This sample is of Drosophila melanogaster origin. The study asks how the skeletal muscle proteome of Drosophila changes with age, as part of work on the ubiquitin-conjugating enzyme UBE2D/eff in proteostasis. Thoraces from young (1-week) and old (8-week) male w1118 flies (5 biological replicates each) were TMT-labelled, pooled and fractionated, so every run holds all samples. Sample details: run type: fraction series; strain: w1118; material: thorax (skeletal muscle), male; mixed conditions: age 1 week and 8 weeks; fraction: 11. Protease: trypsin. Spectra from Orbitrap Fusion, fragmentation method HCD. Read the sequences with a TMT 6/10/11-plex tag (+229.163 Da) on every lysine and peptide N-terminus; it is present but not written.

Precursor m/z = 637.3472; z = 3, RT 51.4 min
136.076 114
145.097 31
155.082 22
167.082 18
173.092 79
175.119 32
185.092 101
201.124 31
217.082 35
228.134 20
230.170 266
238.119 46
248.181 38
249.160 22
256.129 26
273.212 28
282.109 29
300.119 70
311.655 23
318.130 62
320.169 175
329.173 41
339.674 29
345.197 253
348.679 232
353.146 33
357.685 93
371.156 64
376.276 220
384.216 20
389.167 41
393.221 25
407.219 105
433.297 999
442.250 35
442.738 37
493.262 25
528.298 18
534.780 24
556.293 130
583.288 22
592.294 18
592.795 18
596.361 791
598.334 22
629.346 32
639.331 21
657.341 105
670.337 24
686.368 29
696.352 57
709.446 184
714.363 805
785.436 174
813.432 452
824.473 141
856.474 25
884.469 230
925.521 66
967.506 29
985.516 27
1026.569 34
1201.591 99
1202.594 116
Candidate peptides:
- DPNTGVATTDLYGK (99%)
Modified residues: only the fixed ones
Backbone bonds with an ion: 13 of 13
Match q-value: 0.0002
Source protein: Neuroendocrine convertase 2 (amon, Q9VBC7)
Observed mass: 1909.020 Da
Assignments:
mz,ion
433.297,y2
714.363,b5
596.361,y3
813.432,b6
230.170,cleaved tag
345.197,b1
884.469,b7
376.276,y1
709.446,y4
785.436,a6
824.473,y5
556.293,b3
1202.594,b10 M+1
136.076,imm. Y
657.341,b4
1201.591,b10
173.092,int(AT)
300.119,int(TTD-H2O)
925.521,y6
318.130,int(TTD)
696.352,b5-H2O
389.167,int(ATTD)
442.250,b2
217.082,int(TD)
1026.569,y7
629.346,a4
145.097,int(AT-CO)
967.506,b8-H2O
686.368,a5
985.516,b8
856.474,a7
155.082,int(AT-H2O)
639.331,b4-H2O
228.134,int(GVA)
528.298,a3